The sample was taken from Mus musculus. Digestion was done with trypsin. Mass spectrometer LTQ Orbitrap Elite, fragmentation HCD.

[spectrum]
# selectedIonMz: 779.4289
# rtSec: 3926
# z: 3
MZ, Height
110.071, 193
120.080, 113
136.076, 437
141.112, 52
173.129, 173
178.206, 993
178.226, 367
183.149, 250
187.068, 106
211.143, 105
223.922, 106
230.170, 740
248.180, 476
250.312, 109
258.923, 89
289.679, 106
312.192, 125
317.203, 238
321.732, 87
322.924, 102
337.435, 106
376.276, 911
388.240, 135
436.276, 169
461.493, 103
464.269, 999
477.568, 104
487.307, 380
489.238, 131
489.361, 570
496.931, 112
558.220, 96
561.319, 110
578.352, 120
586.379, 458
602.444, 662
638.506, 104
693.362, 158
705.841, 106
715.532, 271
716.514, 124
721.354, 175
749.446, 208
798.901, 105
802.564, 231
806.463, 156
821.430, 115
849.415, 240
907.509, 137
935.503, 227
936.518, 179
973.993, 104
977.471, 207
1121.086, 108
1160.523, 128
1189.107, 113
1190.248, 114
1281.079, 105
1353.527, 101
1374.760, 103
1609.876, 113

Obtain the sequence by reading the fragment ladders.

The precursor is at m/z 779.4289, its charge is 3+, and its neutral mass is 2335.265 Da.

In the y series, reading runs from the C-terminus and begins at water plus a proton (19.018):
y1 376.276: +357.258 = K(+229.16)
y2 489.361: +113.085 = L/I
y3 602.444: +113.083 = L/I
y4 715.532: +113.088 = L/I
y5 802.564: +87.032 = S
Step from the last y ion to MH+: 1533.71 = residues not identified by this step

For the b series, read from the N-terminus and start from a proton (1.007):
b1 317.203: +316.196 = S with the terminal +229.16
b2 464.269: +147.066 = F
b3 561.319: +97.050 = P
b4 721.354: +160.035 = C(+57.02)
b5 849.415: +128.061 = Q
b6 977.471: +128.056 = Q

Between the cleavages of b 977.471 and y 802.564, by the precursor mass: 557.24 = residues not identified by this step

Result: [TMT6plex]-SFPC[Carbamidomethyl]QQ{557.24}SLLLK[TMT6plex], incomplete where a mass is shown. L is written for L/I.

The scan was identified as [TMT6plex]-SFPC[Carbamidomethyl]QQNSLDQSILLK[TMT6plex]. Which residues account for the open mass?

The gap of 557.24 is NSLDQ, calculated 557.245.
Calculated mass 2335.261 Da; observed 2335.265 Da.

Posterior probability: 99%
Matched peaks: [(120.080, "imm F"), (230.170, "intact tag"), (317.203, "b1+"), (376.276, "y1+"), (436.276, "a2+"), (464.269, "b2+"), (489.361, "y2+"), (561.319, "b3+"), (602.444, "y3+"), (693.362, "a4+"), (715.532, "y4+"), (721.354, "b4+"), (802.564, "y5+"), (849.415, "b5+"), (977.471, "b6+"), (1160.523, "b8-H2O+")]